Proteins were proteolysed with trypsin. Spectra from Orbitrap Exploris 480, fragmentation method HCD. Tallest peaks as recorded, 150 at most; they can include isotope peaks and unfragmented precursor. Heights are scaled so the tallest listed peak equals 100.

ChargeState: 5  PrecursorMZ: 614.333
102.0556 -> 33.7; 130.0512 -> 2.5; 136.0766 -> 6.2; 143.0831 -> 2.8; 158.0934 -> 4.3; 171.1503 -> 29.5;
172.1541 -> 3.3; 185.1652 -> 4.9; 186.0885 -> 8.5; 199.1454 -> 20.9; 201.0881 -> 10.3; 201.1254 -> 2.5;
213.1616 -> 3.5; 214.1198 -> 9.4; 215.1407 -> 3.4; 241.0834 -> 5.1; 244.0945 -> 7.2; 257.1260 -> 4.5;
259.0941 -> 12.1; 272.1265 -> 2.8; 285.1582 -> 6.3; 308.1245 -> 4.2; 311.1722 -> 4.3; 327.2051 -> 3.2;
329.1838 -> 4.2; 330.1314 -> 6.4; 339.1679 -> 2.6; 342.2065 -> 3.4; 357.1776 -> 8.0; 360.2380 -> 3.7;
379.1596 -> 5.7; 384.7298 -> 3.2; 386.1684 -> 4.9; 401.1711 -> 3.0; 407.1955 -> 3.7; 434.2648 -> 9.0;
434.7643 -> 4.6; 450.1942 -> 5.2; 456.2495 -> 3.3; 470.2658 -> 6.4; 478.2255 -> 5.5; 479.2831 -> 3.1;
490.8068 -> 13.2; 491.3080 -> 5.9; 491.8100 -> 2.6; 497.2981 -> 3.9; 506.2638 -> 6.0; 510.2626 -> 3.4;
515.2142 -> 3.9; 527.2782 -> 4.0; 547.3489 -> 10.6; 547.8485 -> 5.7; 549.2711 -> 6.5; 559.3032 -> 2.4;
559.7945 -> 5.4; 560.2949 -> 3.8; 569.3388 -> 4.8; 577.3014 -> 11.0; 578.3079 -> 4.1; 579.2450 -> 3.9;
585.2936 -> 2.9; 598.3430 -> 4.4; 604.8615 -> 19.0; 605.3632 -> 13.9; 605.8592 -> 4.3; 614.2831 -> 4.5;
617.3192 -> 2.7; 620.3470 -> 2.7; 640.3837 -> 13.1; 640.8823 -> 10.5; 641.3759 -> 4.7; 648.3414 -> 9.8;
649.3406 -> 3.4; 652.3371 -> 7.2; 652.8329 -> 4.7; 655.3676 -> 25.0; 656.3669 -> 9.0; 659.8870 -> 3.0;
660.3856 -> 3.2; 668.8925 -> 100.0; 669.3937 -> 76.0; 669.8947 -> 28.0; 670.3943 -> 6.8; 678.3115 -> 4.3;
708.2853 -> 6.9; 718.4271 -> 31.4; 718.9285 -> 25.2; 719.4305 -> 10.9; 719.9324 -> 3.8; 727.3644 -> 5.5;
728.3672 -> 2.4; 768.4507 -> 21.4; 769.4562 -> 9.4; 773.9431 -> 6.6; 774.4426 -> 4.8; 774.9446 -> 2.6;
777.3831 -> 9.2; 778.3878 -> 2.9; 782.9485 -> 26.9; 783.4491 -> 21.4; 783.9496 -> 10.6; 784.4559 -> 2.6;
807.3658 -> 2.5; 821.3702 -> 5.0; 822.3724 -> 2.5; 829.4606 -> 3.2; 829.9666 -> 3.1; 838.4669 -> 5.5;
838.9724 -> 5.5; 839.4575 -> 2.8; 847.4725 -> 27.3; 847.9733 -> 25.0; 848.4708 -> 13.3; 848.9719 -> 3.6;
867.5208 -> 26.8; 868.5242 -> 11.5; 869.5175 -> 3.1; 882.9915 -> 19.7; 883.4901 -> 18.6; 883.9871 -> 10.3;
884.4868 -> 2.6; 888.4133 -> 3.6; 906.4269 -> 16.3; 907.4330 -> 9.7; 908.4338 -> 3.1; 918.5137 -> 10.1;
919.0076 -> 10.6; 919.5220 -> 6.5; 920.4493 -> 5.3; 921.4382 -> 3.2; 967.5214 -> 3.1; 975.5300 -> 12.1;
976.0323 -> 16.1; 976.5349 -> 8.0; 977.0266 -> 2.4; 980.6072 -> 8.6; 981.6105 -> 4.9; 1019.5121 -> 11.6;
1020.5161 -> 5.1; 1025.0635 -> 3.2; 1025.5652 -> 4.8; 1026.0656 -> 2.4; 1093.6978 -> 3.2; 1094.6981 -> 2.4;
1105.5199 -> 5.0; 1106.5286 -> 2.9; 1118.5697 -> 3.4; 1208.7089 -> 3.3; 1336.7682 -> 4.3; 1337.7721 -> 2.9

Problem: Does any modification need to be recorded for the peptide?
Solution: No modifications to list.

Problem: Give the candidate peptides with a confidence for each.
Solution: VVSGYAAEEIVNAAEEVGADLIVLGTHGRK (0.99)

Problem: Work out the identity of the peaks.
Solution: 360.24 is y(3), 497.30 is y(4), 598.34 is y(5), 655.37 is y(6), 768.45 is y(7), 384.73 is y(7)(2+), 867.52 is y(8), 434.26 is y(8)(2+), 980.61 is y(9), 490.81 is y(9)(2+), 1093.70 is y(10), 547.35 is y(10)(2+), 1208.71 is y(11), 604.86 is y(11)(2+), 640.38 is y(12)(2+), 1336.77 is y(13), 668.89 is y(13)(2+), 718.43 is y(14)(2+), 479.28 is y(14)(3+), 782.95 is y(15)(2+), 847.47 is y(16)(2+), 882.99 is y(17)(2+), 918.51 is y(18)(2+), 975.53 is y(19)(2+), 1025.06 is y(20)(2+), 199.15 is b(2), 506.26 is b(5), 577.30 is b(6), 648.34 is b(7), 777.38 is b(8), 906.43 is b(9), 1019.51 is b(10), 1118.57 is b(11), 659.89 is y(13)-18(2+), 660.39 is y(13)-17(2+), 773.94 is y(15)-18(2+), 838.47 is y(16)-18(2+), 888.41 is b(9)-18, 171.15 is a(2), 620.35 is a(7), 143.08 is internal-AA, 158.09 is internal-NA-28, 185.17 is internal-IV-28, 186.09 is internal-NA, 201.09 is internal-AE, 213.16 is internal-IV, 214.12 is internal-VN, 241.08 is internal-EE-18, 244.09 is internal-GAD, 257.13 is internal-NAA, 259.09 is internal-EE, 272.13 is internal-AAE, 285.16 is internal-VNA, 308.12 is internal-SGY, 327.21 is internal-IVN, 330.13 is internal-AEE, 342.21 is internal-EIV, 357.18 is internal-EVGA, 386.17 is internal-NAAE, 401.17 is internal-AAEE, 407.20 is internal-VSGY, 456.25 is internal-EIVN, 102.06 is immonium E, 136.08 is immonium Y, 172.15 is a(2) M+1, 434.76 is y(8)(2+) M+1, 491.31 is y(9)(2+) M+1, 491.81 is y(9)(2+) M+2, 547.85 is y(10)(2+) M+1, 578.31 is b(6) M+1, 605.36 is y(11)(2+) M+1, 605.86 is y(11)(2+) M+2, 640.88 is y(12)(2+) M+1, 649.34 is b(7) M+1, 656.37 is y(6) M+1, 669.39 is y(13)(2+) M+1, 669.89 is y(13)(2+) M+2, 670.39 is y(13)(2+) M+3, 718.93 is y(14)(2+) M+1, 719.43 is y(14)(2+) M+2, 719.93 is y(14)(2+) M+3, 769.46 is y(7) M+1, 774.44 is y(15)-18(2+) M+1, 774.94 is y(15)-18(2+) M+2, 778.39 is b(8) M+1, 783.45 is y(15)(2+) M+1, 783.95 is y(15)(2+) M+2, 784.46 is y(15)(2+) M+3, 838.97 is y(16)-18(2+) M+1, 847.97 is y(16)(2+) M+1, 848.47 is y(16)(2+) M+2, 848.97 is y(16)(2+) M+3, 868.52 is y(8) M+1, 883.49 is y(17)(2+) M+1, 883.99 is y(17)(2+) M+2, 884.49 is y(17)(2+) M+3, 907.43 is b(9) M+1, 908.43 is b(9) M+2, 919.01 is y(18)(2+) M+1, 976.03 is y(19)(2+) M+1, 976.53 is y(19)(2+) M+2, 981.61 is y(9) M+1, 1020.52 is b(10) M+1, 1025.57 is y(20)(2+) M+1, 1026.07 is y(20)(2+) M+2, 1094.70 is y(10) M+1, 1337.77 is y(13) M+1

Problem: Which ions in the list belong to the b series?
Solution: b2, b5, b6, b7, b8, b9, b10 and b11.

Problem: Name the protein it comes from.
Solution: Universal stress protein (C3Y92_08145, A0A4P6HJC6, Solidesulfovibrio carbinolicus), residues 89 to 118.